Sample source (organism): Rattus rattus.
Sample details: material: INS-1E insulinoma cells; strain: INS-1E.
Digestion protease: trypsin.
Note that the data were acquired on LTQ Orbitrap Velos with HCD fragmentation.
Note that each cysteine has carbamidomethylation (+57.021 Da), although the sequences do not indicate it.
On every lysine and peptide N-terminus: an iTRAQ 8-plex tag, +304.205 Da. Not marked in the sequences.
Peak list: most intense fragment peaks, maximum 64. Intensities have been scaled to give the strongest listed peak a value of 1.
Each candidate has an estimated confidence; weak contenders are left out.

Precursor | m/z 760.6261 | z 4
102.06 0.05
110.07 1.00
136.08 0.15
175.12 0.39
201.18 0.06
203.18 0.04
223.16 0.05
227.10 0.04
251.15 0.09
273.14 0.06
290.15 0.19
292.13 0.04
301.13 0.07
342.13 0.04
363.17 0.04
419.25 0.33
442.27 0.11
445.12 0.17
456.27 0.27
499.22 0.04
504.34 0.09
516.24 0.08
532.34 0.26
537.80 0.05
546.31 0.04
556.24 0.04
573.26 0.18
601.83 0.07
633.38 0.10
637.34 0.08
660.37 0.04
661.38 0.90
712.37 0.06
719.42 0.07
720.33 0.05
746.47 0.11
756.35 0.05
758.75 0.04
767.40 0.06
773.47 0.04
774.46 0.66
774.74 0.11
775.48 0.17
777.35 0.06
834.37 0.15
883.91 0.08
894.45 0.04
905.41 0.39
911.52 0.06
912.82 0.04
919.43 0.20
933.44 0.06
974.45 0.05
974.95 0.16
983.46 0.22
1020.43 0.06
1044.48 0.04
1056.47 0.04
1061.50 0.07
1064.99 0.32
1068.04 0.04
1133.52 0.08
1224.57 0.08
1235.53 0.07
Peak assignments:
Imm-H 110.07
b3 661.38
b4 774.46
y9 905.41
y1 175.12
b1 419.25
y19 2+ 1064.99
b5 2+ 456.27
b2 532.34
y18 2+ 983.46
y17 2+ 919.43
y2 290.15
y5 573.26
b4 iso1 775.48
y18-NH3 2+ 974.95
y8 834.37
Imm-Y 136.08
a4 746.47
a3 633.38
int(LH) 251.15
a2 504.34
y4 516.24
y16 2+ 883.91
y20 2+ 1133.52
b8 2+ 637.34
int(HY) 301.13
y12 1235.53
b7 2+ 601.83
int(HY-CO) 273.14
b5 911.52
y10 1020.43
b15 3+ 712.37
y7 777.35
Imm-E 102.06
y18-H2O 2+ 974.45
int(LH-CO) 223.16
y6 720.33
b6 2+ 537.80
y5-NH3 556.24
int(YQ) 292.13
b15 2+ 1068.04
y19-NH3 2+ 1056.47
y4-NH3 499.22
int(PE) 227.10
int(YQA) 363.17
int(PED) 342.13
Putative peptide: NLELHYQAFLRDSQDAGGFGPEDR, probability 99%
Mods: only the fixed ones
Calculated monoisotopic mass: 3038.4789 Da
Precursor error: -1.2 ppm
Observed mass: 3038.475 Da